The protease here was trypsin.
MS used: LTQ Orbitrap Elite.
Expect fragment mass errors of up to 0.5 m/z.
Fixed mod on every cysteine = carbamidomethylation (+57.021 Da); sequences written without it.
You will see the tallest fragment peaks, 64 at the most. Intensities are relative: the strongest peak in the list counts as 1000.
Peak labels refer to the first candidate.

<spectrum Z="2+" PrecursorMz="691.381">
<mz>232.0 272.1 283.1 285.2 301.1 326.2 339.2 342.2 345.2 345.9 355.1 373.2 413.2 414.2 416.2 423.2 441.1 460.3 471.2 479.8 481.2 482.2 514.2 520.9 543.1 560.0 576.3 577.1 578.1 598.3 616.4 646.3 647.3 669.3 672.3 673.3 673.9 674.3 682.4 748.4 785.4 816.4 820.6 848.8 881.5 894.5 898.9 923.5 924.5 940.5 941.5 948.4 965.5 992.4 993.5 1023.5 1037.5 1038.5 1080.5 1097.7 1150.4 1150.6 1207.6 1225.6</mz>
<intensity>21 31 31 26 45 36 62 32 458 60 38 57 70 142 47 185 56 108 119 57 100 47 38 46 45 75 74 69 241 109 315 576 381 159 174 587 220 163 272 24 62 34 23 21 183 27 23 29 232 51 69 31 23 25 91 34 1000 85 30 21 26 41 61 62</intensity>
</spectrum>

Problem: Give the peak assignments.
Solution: 232.0 y2 | 285.2 b4 | 342.2 b5 | 345.2 y3 | 413.2 a6 | 423.2 b6-H2O | 441.1 b6 | 460.3 y4 | 471.2 y8 2+ | 520.9 y9 2+ | 598.3 y5-H2O | 616.4 y5 | 682.4 precursor-H2O 2+ | 748.4 b9-H2O | 894.5 a10 | 923.5 y8-H2O | 924.5 y8-NH3 | 941.5 y8 | 1023.5 y9-NH3 | 1037.5 b11 | 1038.5 b11 isotope | 1080.5 y10-NH3 | 1097.7 y10 | 1150.6 b12 | 1207.6 b13

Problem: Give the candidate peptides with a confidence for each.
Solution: GAGVGVPLDRDLGR
Certainty: almost certain

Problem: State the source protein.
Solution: 1-deoxy-D-xylulose-5-phosphate synthase (dxs, A0A1E7Z0E0), residues 472 to 485; it is shared, with other genes numbering 1.

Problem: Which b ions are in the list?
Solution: b4, b5, b6, b11, b12 and b13.

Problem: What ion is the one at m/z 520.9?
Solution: What appears at m/z 520.9 is y9 2+, namely the last 9 residues (VPLDRDLGR), charge 2+.